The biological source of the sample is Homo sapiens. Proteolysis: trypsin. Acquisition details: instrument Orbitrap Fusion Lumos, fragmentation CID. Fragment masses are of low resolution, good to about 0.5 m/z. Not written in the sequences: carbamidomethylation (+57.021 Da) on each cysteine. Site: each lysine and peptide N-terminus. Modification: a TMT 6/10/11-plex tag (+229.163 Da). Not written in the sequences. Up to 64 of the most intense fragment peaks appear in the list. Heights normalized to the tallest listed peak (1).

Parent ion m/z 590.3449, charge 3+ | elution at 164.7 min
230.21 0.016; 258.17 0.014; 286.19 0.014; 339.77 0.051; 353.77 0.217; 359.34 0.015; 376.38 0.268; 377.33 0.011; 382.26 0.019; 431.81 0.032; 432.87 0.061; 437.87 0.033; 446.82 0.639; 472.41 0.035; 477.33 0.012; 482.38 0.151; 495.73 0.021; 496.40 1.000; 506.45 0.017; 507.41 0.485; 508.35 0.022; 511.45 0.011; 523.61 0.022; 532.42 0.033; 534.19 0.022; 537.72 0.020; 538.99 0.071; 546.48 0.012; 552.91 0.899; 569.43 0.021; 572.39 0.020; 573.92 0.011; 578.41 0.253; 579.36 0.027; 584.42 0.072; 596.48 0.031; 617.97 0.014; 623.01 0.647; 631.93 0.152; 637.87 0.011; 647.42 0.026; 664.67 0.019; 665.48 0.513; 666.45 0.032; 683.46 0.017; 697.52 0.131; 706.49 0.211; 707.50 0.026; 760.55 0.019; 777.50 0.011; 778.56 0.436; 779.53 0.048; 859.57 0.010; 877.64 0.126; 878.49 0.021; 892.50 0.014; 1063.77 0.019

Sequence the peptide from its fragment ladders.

For precursor m/z 590.3449 and charge 3+: neutral mass 1768.013 Da.

In the y series, reading runs from the C-terminus and begins at water plus a proton (19.018):
y1 376.38: +357.36 = K(+229.16)
y2 507.41: +131.03 = M
y3 578.41: +71.00 = A
y4 665.48: +87.07 = S
y5 778.56: +113.08 = L/I
y6 877.64: +99.08 = V
MH+ minus the last y ion: 891.38 = a gap of unknown composition

b ladder, read from the N-terminal end, beginning with a proton (1.007):
b2 472.41: +471.40 = a gap that may be E + L/I, or N + Q, after taking off the terminal +229.16 (this step gives no order)
b3 569.43: +97.02 = P
b4 706.49: +137.06 = H

Across the two ladders, b 706.49 to the complement of y 877.64: 185.90 = W

From these steps alone: {471.40}PHWVLSAMK. Each L may be isoleucine.

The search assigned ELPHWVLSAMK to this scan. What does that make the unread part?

471.40 = [TMT6plex]-EL (calculated 471.290)
The peptide's calculated mass is 1768.011 Da.

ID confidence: very high
Marked peaks: b6 2+ (496.40), b7 2+ (552.91), b9-H2O 2+ (623.01), b5 2+ (446.82), y4 (665.48), y2 (507.41), y5 (778.56), y1 (376.38), y3 (578.41), b4 2+ (353.77), b4 (706.49), b9 2+ (631.93), y6 (877.64), prec-H2O 3+ (584.42), y5 13C (779.53), b2 (472.41), y7 2+ (532.42), b5-H2O 2+ (437.87), y4 13C (666.45), b8 2+ (596.48), y3 13C (579.36), b4 13C (707.50), y4-H2O (647.42), y2 13C (508.35), y6 13C (878.49), b3 (569.43), y1 13C (377.33)